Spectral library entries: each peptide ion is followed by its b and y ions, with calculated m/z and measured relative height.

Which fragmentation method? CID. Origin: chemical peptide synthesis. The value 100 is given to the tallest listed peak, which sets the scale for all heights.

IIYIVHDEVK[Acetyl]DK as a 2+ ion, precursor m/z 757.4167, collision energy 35
227.175 5 b2
262.140 4 y2
390.239 30 b3
432.245 10 y3
456.725 8 y7++
503.323 14 b4
506.259 10 y8++
531.314 9 y4
562.801 8 y9++
602.391 8 b5
644.333 92 y10++
660.356 13 y5
700.875 12 y11++
739.450 21 b6
775.383 33 y6
854.477 10 b7
912.442 100 y7
983.520 8 b8
1011.511 76 y8
1082.588 15 b9
1124.595 23 y9
1252.694 14 b10
1287.658 22 y10
1367.721 15 b11

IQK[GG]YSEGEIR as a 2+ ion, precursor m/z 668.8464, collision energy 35
242.150 17 b2
288.203 27 y2
417.246 5 y3
427.206 2 y7++
432.217 1 b6++
474.267 28 y4
484.288 56 b3
548.275 79 y8++
603.310 70 y5
612.304 40 y9++
647.351 28 b4
690.342 63 y6
734.383 5 b5
853.405 100 y7
863.426 14 b6
920.447 3 b7
1049.490 16 b8
1095.543 75 y8
1162.574 9 b9

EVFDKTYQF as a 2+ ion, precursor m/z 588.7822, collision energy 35
166.086 16 y1
229.118 25 b2
294.145 46 y2
310.158 5 b5++
343.679 5 y5++
360.682 5 b6++
376.187 5 b3
401.193 3 y6++
442.213 24 b7++
457.208 43 y3
474.727 70 y7++
491.214 10 b4
506.243 100 b8++
524.261 8 y8++
558.256 40 y4
619.309 8 b5
686.351 30 y5
720.356 8 b6
801.378 43 y6
883.420 32 b7
948.446 90 y7
1011.478 56 b8

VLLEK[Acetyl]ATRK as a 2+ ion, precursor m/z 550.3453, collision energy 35
213.160 26 b2
303.214 7 y2
323.206 6 y5++
326.244 11 b3
387.727 8 y6++
399.242 1 b7++
404.262 18 y3
444.269 100 y7++
455.286 8 b4
475.299 31 y4
477.293 10 b8++
500.811 40 y8++
625.392 5 b5
645.404 40 y5
696.429 4 b6
774.447 44 y6
797.477 1 b7
887.531 60 y7
953.578 26 b8
1000.615 2 y8